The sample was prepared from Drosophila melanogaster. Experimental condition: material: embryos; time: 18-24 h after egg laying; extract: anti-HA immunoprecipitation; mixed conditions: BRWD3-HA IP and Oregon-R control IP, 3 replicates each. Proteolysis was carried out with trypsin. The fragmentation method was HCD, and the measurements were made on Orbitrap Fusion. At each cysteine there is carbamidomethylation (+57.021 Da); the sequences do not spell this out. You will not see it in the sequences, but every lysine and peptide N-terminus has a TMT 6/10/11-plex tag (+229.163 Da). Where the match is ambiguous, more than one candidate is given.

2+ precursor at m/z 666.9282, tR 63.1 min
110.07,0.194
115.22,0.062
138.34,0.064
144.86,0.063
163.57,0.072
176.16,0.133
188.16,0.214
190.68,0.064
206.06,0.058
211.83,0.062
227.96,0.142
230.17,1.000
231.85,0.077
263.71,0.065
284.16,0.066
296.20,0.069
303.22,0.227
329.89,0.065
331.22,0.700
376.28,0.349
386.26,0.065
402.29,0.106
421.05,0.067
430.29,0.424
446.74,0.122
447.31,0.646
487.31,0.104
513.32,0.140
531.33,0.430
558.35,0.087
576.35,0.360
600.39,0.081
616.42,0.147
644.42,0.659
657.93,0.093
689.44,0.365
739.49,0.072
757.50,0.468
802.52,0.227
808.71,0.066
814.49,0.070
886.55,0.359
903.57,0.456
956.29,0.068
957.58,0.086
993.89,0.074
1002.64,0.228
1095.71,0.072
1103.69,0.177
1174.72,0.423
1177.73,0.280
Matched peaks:
- cleaved tag, 230.17
- a1, 303.22
- b1, 331.22
- y1, 376.28
- a2, 402.29
- b2, 430.29
- y2, 447.31
- b3-H2O, 513.32
- b3, 531.33
- y3-H2O, 558.35
- y3, 576.35
- a4, 616.42
- b4, 644.42
- precursor-H2O++, 657.93
- y4, 689.44
- b5-H2O, 739.49
- b5, 757.50
- y5, 802.52
- b6, 886.55
- y6, 903.57
- b7, 957.58
- y7, 1002.64
ID: TVTLLEAK, probability 99%
Mass error: -0.9 ppm
Explained intensity: 71%
Bond coverage: 7 of 7
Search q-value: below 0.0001
Organism: Drosophila melanogaster